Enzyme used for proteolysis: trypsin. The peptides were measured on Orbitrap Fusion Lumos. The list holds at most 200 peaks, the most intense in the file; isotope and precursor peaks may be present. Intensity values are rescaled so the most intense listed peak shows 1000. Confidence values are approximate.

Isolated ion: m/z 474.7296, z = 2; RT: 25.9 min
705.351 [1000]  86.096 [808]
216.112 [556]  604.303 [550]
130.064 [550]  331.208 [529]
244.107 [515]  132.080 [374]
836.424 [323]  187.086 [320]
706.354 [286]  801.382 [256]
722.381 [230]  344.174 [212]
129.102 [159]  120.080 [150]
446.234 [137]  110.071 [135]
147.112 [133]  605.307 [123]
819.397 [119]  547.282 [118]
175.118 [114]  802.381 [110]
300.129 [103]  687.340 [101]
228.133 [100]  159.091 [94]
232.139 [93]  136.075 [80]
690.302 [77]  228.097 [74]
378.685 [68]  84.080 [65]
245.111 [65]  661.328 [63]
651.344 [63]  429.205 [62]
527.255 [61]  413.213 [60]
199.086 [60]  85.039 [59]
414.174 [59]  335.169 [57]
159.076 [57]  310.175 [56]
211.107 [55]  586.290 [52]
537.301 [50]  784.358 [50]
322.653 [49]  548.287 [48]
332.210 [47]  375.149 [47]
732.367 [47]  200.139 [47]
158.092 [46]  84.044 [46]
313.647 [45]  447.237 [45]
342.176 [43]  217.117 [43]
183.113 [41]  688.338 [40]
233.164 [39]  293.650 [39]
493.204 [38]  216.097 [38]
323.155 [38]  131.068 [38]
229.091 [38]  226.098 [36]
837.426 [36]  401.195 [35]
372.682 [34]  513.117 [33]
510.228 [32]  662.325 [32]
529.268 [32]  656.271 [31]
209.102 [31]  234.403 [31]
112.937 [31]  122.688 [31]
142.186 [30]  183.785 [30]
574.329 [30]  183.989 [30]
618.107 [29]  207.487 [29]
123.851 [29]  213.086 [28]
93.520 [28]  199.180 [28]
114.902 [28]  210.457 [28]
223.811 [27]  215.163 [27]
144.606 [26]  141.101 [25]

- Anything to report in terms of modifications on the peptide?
  No, none.

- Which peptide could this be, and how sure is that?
  GWTGTDVGR (very strong)

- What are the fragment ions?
  175.118 y1, 232.139 y2, 331.208 y3, 446.234 y4, 547.282 y5, 604.303 y6, 705.351 y7, 244.107 b2, 158.092 y1-NH3, 429.205 y4-NH3, 529.268 y5-H2O, 586.290 y6-H2O, 293.650 y6-H2O²⁺, 687.340 y7-H2O, 344.174 y7-H2O²⁺, 226.098 b2-H2O, 216.112 a2, 159.076 TG internal, 375.149 TGTD internal, 159.091 imm W, 217.117 a2 isotope, 245.111 b2 isotope, 332.210 y3 isotope, 447.237 y4 isotope, 548.287 y5 isotope, 605.307 y6 isotope, 688.338 y7-H2O isotope, 706.354 y7 isotope
Probable co-eluting peptide: INANNLYK, charge 2, m/z 475.26; its peaks: 147.112 y1, 228.133 b2, 310.175 y2, 413.213 b4, 527.255 b5, 537.301 y4, 651.344 y5, 722.381 y6, 836.424 y7